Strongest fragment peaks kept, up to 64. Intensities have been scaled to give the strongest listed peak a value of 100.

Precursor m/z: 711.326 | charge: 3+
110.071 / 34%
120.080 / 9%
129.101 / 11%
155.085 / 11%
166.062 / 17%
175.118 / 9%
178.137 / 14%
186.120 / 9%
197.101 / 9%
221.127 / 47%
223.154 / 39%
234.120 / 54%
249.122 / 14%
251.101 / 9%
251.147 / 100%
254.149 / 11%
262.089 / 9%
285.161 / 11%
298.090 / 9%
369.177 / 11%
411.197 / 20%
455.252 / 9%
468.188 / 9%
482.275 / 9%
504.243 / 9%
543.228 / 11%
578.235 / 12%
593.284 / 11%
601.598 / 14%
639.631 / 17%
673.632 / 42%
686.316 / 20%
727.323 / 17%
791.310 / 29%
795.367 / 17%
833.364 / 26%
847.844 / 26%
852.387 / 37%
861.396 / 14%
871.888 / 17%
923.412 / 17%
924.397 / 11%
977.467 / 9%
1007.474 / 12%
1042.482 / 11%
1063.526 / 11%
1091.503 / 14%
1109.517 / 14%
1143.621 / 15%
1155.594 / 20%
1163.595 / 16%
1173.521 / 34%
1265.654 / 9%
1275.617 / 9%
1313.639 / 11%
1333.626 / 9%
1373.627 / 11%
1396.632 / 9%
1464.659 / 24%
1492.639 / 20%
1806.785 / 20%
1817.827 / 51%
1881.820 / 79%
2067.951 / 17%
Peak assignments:
* 251.147 = b2
* 1881.820 = y16
* 1817.827 = y16-CH4SO
* 673.632 = y17+++
* 223.154 = a2
* 852.387 = y15-H2O++
* 110.071 = immonium H
* 791.310 = y7
* 1155.594 = b10
* 1806.785 = b15
* 795.367 = b13++
* 861.396 = y15++
* 1373.627 = y12-CH4SO
* 543.228 = y5
Candidate: LHC[Carbamidomethyl]AGRPLSYWM[Oxidation]TGC[Carbamidomethyl]HLG, fairly high, 90%
Modifications: carbamidomethylation on C3, oxidation on M12 and carbamidomethylation on C15; Explained intensity: 40%; Cleavages seen: 7 of 17; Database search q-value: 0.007; Source protein: Lysozyme like 6 (LYZL6, A0A8D0MBH6); Residues: 131-148; Protein's organism: Sus scrofa; Precursor neutral mass: 2130.956 Da; Stretches of unproven order: A4-Y10, M12-T13, G14-C15, H16-G18

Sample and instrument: Species: Sus scrofa domesticus. Recorded for this sample: material: spermatozoa. Digestion: trypsin. Source instrument: TripleTOF 5600.